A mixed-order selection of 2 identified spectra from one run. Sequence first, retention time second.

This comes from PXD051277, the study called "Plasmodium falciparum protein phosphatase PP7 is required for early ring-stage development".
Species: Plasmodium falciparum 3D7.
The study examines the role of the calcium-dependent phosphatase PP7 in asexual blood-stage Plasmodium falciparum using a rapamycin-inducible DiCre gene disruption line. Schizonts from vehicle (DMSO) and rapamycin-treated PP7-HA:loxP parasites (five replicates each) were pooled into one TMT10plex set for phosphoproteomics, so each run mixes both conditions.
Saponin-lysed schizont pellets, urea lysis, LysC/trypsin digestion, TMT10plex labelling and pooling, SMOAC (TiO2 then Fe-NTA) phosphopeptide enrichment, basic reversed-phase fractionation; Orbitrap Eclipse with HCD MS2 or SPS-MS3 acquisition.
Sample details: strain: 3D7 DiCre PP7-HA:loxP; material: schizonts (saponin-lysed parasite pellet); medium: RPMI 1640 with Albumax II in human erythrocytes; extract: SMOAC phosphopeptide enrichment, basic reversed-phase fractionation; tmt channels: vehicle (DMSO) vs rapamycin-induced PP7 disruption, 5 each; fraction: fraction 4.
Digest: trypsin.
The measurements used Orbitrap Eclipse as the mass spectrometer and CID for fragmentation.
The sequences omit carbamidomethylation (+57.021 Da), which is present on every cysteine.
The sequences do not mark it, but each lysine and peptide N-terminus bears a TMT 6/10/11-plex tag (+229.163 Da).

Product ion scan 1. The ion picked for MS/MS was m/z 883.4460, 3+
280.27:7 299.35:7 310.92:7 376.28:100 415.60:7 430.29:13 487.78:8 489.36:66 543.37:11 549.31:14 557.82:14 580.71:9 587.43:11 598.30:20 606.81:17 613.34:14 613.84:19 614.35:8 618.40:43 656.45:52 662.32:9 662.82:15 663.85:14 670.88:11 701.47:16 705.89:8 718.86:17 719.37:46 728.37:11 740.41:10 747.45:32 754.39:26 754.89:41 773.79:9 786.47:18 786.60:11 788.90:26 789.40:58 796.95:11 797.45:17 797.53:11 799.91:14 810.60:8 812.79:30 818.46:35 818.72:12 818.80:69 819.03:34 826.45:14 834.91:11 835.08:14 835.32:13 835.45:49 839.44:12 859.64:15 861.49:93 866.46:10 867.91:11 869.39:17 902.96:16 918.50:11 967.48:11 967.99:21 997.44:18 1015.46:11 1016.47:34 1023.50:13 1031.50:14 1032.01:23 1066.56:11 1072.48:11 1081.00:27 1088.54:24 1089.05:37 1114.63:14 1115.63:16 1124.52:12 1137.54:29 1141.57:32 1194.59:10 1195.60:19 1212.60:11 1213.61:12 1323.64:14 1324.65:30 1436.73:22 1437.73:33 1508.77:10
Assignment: SILIS[Phospho]QNEEIAS[Phospho]LNEELK
Assignment confidence: 99%
Fragment matches:
y1+: 376.28
y2+: 489.36
y3+: 618.40
y4+: 747.45
y5+: 861.49
y7+: 1141.57
y8++: 606.81
b2+: 430.29
b3+: 543.37
b4+: 656.45
b8+: 1194.59
b9+: 1323.64
b10+: 1436.73
y8-H3PO4+: 1114.63
y8-H3PO4++: 557.82
y10-H2O++: 718.86
y8-H3PO4+ M+1: 1115.63
b10+ M+1: 1437.73
RT: 150.6 min

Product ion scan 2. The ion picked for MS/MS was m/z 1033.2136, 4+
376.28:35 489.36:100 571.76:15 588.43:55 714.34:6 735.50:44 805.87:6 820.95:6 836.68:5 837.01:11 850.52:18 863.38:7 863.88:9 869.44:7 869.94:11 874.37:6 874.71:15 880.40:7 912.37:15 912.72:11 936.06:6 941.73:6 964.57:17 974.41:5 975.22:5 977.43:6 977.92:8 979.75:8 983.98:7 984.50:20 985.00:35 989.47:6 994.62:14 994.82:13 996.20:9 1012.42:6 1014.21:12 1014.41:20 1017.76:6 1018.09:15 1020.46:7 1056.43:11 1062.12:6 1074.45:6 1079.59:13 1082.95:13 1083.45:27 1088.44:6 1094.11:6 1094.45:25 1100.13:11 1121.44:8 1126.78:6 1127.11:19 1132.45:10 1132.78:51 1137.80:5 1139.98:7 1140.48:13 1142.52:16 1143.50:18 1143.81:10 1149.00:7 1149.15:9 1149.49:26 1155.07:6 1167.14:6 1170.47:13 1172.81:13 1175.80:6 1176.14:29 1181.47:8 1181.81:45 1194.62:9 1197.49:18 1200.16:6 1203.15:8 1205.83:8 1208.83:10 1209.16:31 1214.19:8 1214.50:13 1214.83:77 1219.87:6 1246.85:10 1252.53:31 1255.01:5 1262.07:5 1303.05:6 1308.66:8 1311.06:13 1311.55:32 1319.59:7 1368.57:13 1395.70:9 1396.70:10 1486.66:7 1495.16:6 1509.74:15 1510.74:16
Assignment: NNGHNNFDERNS[Phospho]DNNINDNINSNDDNDFVLK
Assignment confidence: 99%
Fragment matches:
y1+: 376.28
y2+: 489.36
y3+: 588.43
y4+: 735.50
y5+: 850.52
y6+: 964.57
y7+: 1079.59
y8+: 1194.62
y9+: 1308.66
y10+: 1395.70
y11+: 1509.74
b8+: 1142.52
b8++: 571.76
b10++: 714.34
b13++: 912.37
b16++: 1082.95
b17++: 1139.98
b18++: 1197.49
b19+++: 836.68
b20++: 1311.06
b20+++: 874.37
b24+++: 1017.76
b26+++: 1094.11
b27+++: 1132.45
b28+++: 1181.47
b29+++: 1214.50
b12-H3PO4++: 805.87
b13-H3PO4++: 863.38
b15-H3PO4++: 977.43
b16-NH3++: 1074.45
b20-H3PO4++: 1262.07
b19+++ M+1: 837.01
b13-H3PO4++ M+1: 863.88
b20+++ M+1: 874.71
b15-H3PO4++ M+1: 977.92
b24+++ M+1: 1018.09
b16++ M+1: 1083.45
b17++ M+1: 1140.48
b20++ M+1: 1311.55
y10+ M+1: 1396.70
y11+ M+1: 1510.74
RT: 81.6 min